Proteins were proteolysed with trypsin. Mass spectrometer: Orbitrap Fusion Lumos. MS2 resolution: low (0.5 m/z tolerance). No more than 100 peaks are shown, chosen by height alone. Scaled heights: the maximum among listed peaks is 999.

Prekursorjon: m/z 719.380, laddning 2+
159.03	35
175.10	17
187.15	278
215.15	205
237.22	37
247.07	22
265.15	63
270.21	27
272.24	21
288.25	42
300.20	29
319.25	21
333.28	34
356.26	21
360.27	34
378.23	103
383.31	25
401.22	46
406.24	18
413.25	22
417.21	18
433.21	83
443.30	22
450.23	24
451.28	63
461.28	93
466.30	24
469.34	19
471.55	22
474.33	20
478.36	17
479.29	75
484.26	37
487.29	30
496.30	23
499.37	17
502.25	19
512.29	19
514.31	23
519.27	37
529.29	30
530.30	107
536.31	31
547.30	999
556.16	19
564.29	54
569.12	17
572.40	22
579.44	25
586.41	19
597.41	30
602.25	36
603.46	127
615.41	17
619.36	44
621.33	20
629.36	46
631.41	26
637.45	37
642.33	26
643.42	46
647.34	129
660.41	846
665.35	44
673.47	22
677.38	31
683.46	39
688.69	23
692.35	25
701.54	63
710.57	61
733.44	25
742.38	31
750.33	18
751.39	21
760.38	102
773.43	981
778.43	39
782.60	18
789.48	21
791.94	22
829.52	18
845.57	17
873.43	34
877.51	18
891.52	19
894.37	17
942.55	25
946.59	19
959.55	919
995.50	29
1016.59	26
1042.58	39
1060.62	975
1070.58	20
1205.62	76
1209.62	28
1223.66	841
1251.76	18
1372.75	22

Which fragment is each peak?
319.25: y3 +GSR | 450.23: y4 +M | 547.30: y5 +P | 660.41: y6 +L | 773.43: y7 +L | 959.55: y8 +W | 1060.62: y9 +T | 1223.66: y10 +Y | 215.15: b2 +TL | 378.23: b3 +Y | 479.29: b4 +T | 665.35: b5 +W | 778.43: b6 +L | 891.52: b7 +L | 433.21: y4-NH3 | 529.29: y5-H2O | 530.30: y5-NH3 | 642.33: y6-H2O | 643.42: y6-NH3 | 942.55: y8-NH3 | 1042.58: y9-H2O | 1205.62: y10-H2O | 603.46: y10-H2O^2 | 360.27: b3-H2O | 461.28: b4-H2O | 647.34: b5-H2O | 760.38: b6-H2O | 873.43: b7-H2O | 187.15: a2 | 451.28: a4 | 637.45: a5 | 159.03: imm. W

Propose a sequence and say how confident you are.
TLYTWLLPMGSR
Confidence: 99%
Alternative assignments: nothing close

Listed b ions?
b2, b3, b4, b5, b6 and b7.

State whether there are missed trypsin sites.
There are none.